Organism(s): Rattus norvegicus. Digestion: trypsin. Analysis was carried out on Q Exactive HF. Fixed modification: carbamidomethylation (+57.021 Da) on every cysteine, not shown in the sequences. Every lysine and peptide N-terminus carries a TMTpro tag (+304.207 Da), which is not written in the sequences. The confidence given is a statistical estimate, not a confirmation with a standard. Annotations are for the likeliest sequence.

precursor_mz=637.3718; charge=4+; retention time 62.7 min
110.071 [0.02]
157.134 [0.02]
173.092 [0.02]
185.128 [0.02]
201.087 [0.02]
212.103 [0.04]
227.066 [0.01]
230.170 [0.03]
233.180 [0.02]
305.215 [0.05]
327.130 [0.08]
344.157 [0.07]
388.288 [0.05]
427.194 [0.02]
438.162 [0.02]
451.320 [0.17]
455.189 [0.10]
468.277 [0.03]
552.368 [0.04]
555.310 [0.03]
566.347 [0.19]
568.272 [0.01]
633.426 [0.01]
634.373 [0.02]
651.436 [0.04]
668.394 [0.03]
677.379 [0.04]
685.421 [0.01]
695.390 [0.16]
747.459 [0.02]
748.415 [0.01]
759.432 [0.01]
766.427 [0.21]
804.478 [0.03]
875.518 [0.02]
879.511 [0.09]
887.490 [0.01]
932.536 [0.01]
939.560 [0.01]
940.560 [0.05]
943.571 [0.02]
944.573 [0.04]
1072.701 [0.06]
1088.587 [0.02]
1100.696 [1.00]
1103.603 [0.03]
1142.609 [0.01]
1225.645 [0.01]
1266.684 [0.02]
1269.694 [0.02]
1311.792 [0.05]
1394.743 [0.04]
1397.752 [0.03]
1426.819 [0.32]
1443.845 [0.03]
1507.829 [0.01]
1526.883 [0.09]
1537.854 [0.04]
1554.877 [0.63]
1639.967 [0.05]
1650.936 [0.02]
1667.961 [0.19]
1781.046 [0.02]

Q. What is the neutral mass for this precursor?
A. 2545.458 Da [(m/z − 1.00728) × 4].

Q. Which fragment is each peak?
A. 1100.696 -> b4, 1554.877 -> b8, 1426.819 -> b7, 766.427 -> y4, 1667.961 -> b9, 566.347 -> y2, 451.320 -> y1, 695.390 -> y3, 455.189 -> int PNDQ, 879.511 -> y5, 1526.883 -> a8, 327.130 -> int PND, 1072.701 -> a4, 1639.967 -> a9, 305.215 -> whole tag, 1311.792 -> b6, 677.379 -> y3-H2O, 1537.854 -> b8-NH3, 212.103 -> int PN, 468.277 -> b1, 668.394 -> b3, 555.310 -> b2, 173.092 -> int AE-CO, 157.134 -> int LA-CO, 201.087 -> int AE, 185.128 -> int LA, 1781.046 -> b10, 1650.936 -> b9-NH3, 568.272 -> int PNDQI, 748.415 -> y4-H2O, 633.426 -> int SLK, 759.432 -> int KPND

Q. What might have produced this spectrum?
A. YSLKPNDQILAEDK (confident)

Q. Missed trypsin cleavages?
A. No, none.

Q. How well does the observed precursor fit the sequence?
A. Error in ppm: +0.3 (calculated m/z 637.3716).

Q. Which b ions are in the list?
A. b1, b2, b3, b4, b6, b7, b8, b9 and b10.